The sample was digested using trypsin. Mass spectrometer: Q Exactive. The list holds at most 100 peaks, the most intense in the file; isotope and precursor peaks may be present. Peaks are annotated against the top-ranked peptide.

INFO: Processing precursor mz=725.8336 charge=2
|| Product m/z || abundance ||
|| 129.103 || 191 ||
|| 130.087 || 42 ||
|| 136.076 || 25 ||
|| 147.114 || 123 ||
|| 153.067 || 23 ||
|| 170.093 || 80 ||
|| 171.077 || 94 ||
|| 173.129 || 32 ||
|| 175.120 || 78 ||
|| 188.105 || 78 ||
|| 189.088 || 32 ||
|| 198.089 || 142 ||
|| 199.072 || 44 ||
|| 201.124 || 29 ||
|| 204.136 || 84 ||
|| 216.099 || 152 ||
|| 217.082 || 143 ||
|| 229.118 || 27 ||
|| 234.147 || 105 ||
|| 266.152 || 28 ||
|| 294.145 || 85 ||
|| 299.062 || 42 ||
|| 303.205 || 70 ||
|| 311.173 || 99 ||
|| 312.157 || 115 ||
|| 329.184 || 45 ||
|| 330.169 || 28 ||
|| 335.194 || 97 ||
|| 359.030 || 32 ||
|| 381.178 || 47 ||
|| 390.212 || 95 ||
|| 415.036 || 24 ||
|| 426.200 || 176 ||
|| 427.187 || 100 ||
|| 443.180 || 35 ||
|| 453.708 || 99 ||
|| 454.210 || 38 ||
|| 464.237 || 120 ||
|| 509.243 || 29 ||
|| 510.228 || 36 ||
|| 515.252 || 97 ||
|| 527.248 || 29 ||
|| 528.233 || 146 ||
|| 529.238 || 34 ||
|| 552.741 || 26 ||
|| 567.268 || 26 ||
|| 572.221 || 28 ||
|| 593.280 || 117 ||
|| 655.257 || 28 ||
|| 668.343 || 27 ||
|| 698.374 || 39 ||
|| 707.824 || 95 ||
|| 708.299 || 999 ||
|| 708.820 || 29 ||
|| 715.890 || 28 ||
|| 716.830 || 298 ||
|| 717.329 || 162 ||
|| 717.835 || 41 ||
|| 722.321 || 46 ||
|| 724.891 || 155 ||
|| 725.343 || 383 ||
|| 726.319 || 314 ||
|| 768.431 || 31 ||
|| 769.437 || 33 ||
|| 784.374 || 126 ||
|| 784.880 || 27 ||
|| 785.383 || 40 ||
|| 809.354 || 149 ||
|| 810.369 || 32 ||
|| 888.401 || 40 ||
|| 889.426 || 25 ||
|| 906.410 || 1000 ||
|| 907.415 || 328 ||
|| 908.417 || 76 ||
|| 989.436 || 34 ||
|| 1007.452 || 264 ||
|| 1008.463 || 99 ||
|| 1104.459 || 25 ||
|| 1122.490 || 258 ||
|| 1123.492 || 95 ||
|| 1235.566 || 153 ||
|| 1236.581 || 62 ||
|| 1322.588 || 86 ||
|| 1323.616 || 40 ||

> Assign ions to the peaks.
147.114,y1 +K
234.147,y2 +S
335.194,y3 +T
464.237,y4 +E
593.280,y5 +E
722.321,y6 +E
809.354,y7 +S
906.410,y8 +P
453.708,y8^2
1007.452,y9 +T
1122.490,y10 +D
1235.566,y11 +L
1322.588,y12 +S
216.099,b2 +QS
329.184,b3 +L
129.103,y1-H2O
130.087,y1-NH3
888.401,y8-H2O
989.436,y9-H2O
1104.459,y10-H2O
552.741,y10-H2O^2
198.089,b2-H2O
199.072,b2-NH3
311.173,b3-H2O
312.157,b3-NH3
426.200,b4-H2O
427.187,b4-NH3
527.248,b5-H2O
528.233,b5-NH3
188.105,a2
716.830,precursor-H2O^2
171.077,int(TS-H2O)
173.129,int(SL-CO)
189.088,int(TS)
201.124,int(SL)
217.082,int(DT)
229.118,int(LD)
330.169,int(LDT)
443.180,int(PSEE)
572.221,int(PSEEE)
454.210,y8^2 iso1
529.238,b5-NH3 iso1
717.329,precursor-H2O^2 iso1
717.835,precursor-H2O^2 iso2
907.415,y8 iso1
908.417,y8 iso2
1008.463,y9 iso1
1123.492,y10 iso1

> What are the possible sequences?
QSLDTPSEEETSK
Reliability: firm, 99%

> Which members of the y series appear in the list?
y1, y2, y3, y4, y5, y6, y7, y8, y9, y10, y11 and y12.

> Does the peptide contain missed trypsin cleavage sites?
Count: 0.

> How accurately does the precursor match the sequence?
Theoretical m/z 725.8308; mass error +3.8 ppm.